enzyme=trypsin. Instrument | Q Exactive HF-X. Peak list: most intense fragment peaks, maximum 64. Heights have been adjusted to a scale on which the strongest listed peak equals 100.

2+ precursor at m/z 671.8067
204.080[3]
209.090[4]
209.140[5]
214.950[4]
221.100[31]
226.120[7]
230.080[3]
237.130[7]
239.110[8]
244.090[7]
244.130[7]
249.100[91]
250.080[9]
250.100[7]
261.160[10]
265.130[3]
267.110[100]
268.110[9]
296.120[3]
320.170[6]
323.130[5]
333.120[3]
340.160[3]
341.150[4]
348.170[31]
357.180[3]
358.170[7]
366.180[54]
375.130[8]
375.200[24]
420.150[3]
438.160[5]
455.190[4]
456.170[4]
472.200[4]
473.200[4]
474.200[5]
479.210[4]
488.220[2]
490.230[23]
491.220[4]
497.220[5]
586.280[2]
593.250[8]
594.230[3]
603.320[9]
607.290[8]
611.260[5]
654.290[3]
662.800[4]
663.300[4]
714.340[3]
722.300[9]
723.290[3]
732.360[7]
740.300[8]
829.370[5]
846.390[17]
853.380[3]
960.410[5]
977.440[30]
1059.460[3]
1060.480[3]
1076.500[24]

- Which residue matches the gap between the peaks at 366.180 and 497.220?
  The gap is 131.040, which matches methionine (M), residue mass 131.040.

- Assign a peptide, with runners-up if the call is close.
  1. EHVMNEIDNNK (confident)

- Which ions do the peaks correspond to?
  261.160: y2 +NK
375.200: y3 +N
490.230: y4 +D
603.320: y5 +I
732.360: y6 +E
846.390: y7 +N
977.440: y8 +M
1076.500: y9 +V
607.290: y10++ +H
267.110: b2 +EH
366.180: b3 +V
497.220: b4 +M
611.260: b5 +N
740.300: b6 +E
853.380: b7 +I
244.130: y2-NH3
358.170: y3-NH3
473.200: y4-NH3
586.280: y5-NH3
714.340: y6-H2O
829.370: y7-NH3
960.410: y8-NH3
1059.460: y9-NH3
249.100: b2-H2O
348.170: b3-H2O
479.210: b4-H2O
593.250: b5-H2O
594.230: b5-NH3
722.300: b6-H2O
723.290: b6-NH3
239.110: a2
662.800: parent-H2O++
663.300: parent-NH3++
230.080: internal DN
357.180: internal NEI
474.200: internal VMNE
488.220: internal MNEI